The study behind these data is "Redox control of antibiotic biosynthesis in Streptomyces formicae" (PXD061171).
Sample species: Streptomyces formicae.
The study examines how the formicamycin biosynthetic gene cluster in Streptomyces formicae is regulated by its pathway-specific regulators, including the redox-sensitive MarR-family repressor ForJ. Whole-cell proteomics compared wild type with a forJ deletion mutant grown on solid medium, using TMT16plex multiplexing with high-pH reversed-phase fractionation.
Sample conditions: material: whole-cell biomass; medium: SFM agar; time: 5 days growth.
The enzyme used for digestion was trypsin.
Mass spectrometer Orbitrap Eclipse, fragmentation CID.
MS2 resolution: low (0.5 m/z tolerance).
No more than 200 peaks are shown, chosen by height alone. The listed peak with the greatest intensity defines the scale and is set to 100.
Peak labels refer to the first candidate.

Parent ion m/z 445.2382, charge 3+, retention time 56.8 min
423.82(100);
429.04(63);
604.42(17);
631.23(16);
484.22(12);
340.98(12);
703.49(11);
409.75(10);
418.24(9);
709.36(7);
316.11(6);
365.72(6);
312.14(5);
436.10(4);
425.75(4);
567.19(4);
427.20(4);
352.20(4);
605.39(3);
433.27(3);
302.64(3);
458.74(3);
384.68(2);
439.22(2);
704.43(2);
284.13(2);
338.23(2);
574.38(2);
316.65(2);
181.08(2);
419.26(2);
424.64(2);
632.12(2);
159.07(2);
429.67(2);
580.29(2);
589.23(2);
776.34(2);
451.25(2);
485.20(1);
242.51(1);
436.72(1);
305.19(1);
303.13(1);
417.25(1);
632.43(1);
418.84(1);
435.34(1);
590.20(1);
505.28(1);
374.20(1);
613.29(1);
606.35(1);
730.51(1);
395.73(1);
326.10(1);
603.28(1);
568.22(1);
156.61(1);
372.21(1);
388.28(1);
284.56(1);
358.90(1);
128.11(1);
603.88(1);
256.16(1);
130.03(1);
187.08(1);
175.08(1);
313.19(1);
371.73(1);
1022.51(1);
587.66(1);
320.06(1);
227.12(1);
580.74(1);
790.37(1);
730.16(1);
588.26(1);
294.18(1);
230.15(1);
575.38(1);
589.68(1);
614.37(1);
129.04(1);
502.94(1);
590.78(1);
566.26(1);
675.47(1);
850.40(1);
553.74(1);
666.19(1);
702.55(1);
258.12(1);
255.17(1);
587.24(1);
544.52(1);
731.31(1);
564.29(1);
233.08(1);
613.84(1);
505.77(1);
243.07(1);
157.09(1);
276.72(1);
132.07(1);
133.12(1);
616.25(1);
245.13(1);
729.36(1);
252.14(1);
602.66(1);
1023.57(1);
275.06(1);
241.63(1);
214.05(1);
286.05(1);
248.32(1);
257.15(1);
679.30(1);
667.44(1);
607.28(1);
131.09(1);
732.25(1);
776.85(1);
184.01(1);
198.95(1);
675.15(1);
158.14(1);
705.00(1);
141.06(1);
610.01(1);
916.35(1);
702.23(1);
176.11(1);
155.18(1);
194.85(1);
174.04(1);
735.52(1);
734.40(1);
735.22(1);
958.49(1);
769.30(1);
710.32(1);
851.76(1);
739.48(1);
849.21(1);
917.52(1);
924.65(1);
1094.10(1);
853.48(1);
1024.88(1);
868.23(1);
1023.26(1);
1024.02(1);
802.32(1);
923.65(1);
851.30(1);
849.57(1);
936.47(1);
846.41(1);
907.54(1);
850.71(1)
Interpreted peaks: 312.14 -> y2 | 427.20 -> y3 | 484.22 -> y4 | 631.23 -> y5 | 316.11 -> y5^2+ | 365.72 -> y6^2+ | 458.74 -> y7^2+ | 418.24 -> b1 | 604.42 -> b2 | 302.64 -> b2^2+ | 703.49 -> b3 | 352.20 -> b3^2+ | 425.75 -> b4^2+ | 439.22 -> p-18^3+ | 485.20 -> y4 isotope | 605.39 -> b2 isotope | 632.12 -> y5 isotope | 704.43 -> b3 isotope
Shortlist:
- [TMTpro]-IWVM[Oxidation]GDHR: 99%
Modifications: a TMTpro tag on the N-terminus and oxidation on M4; Calculated mass: 1332.6933 Da; Error: -0.4 ppm; Bonds covered: 6 of 7; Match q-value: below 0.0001; From protein: Signal peptidase I (KY5_5782, A0A291QG76); Taxon: Streptomyces formicae; Observed mass: 1332.693 Da